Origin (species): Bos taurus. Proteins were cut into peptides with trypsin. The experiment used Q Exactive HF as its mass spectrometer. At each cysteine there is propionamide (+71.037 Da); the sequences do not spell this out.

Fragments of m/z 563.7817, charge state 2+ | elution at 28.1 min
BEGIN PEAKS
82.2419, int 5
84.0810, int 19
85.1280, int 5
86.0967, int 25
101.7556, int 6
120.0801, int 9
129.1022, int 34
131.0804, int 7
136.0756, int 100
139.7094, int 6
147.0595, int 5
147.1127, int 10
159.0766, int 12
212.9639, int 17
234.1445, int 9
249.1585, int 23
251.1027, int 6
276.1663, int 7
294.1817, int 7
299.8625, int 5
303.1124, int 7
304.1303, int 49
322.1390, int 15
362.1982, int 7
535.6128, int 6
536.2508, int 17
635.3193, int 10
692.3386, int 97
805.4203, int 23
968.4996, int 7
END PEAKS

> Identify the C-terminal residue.
K (lysine).

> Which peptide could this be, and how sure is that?
ASYIGVCQSK
Est. probability: 0.99
Other possibilities: none found

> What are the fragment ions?
84.08 K-NH3 immonium | 86.10 L/I immonium | 129.10 y1-H2O | 131.08 a2 | 136.08 Y immonium | 147.11 y1 | 159.08 b2 | 234.14 y2 | 251.10 int SY | 303.11 int CQ | 304.13 b3-H2O | 322.14 b3 | 362.20 y3 | 536.25 y4 | 635.32 y5 | 692.34 y6 | 805.42 y7 | 968.50 y8

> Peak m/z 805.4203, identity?
Peak at m/z 805.4203, assigned y7: the last 7 residues (IGVCQSK), charge 1+.

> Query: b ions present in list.
b2 and b3.

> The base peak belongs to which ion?
You are looking at Y immonium at m/z 136.0756, which corresponds to the immonium ion of tyrosine.

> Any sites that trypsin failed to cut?
No missed sites.